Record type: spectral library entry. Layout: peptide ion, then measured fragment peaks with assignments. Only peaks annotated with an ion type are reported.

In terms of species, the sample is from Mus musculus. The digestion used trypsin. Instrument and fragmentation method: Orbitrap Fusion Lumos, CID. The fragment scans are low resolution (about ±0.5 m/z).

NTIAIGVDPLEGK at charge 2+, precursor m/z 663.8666
329.3	13	b3
400.3	17	b4
485.4	9	a5
495.4	16	b5-18
513.4	24	b5
543.5	17	y5
556.4	12	y11^2
651.5	39	b7-18
654.8	100	precursor-18^2
658.4	20	y6
757.5	17	y7
758.7	9	y7 iso1
784.5	16	b8
814.6	82	y8
815.6	20	y8 iso1
927.7	25	y9
998.7	30	y10
1123.8	13	b11
Confidence in the match: firm